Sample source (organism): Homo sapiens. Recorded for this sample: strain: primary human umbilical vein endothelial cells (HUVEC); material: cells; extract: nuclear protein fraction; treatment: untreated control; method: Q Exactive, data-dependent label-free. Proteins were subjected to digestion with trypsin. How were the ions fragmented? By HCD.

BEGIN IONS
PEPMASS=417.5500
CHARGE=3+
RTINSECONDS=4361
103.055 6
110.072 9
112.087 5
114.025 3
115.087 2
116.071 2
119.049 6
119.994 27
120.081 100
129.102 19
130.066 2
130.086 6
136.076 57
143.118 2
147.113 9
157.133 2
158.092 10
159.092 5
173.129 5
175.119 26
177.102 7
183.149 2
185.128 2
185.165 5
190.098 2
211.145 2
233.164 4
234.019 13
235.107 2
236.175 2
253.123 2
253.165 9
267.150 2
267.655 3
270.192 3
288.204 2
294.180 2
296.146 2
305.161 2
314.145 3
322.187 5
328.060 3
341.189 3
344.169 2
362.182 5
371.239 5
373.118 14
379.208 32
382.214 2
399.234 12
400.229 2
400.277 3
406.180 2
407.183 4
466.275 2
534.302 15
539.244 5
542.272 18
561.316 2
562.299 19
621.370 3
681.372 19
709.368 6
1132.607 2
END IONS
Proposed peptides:
#1 IREYFYGFR 99%
Cleavages seen: 7 of 8
Measured neutral mass: 1249.628 Da
Order not fixed by the main ion series: I1-R2
Marked peaks:
ion	m/z
immonium F	120.081
immonium Y	136.076
y3	379.208
y1	175.119
a5	681.372
b4	562.299
y4	542.272
a4	534.302
b3	399.234
y1-17	158.092
b2-17	253.165
b5	709.368
y2	322.187
a3	371.239
y3-17	362.182
immonium R-17	112.087
b2	270.192
y2-17	305.161